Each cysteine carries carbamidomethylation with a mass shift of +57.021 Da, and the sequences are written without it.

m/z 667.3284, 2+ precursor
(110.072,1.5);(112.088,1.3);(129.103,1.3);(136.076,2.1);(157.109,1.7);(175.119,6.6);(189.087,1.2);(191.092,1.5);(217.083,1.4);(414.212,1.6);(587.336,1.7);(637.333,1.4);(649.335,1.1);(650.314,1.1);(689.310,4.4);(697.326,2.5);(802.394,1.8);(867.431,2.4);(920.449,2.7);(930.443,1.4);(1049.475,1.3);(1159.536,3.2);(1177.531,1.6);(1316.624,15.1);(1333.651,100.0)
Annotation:
| m/z | ion |
|---|---|
| 112.088 | imm R-NH3 |
| 136.076 | imm Y |
| 157.109 | y1-H2O |
| 175.119 | y1 |
| 414.212 | b3 |
| 637.333 | y5 |
| 697.326 | b6 |
| 867.431 | b8 |
| 920.449 | y8 |
| 1049.475 | y9 |
| 1159.536 | b10 |
| 1177.531 | y10 |
| 1333.651 | precursor |
Best hit: RQEGPEVAYER
Reliability: almost certain, 99%
Other candidates: n/a
Monoisotopic mass: 1332.6422 Da; Error: +0.0 ppm; Intensity explained: 79%; Bonds covered: 6 of 10; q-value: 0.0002; From protein: 4-carboxy-2-hydroxymuconate-6-semialdehyde dehydrogenase (ligC, A0ABY3Z9C5); Residues: 249-259; Taxon: Streptomyces rimosus; Stretches of unproven order: G4-E6, V7-A8, Y9-E10

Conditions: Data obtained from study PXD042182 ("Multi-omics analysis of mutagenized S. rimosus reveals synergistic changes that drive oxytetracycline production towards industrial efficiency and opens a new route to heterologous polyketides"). Sample species: Streptomyces rimosus subsp. rimosus. Experimental condition: material: cells. The proteins underwent trypsin digestion. Tandem mass spectra were obtained on Q Exactive HF. Fragment peaks have been charge-reduced to 1+ wherever their charge could be determined.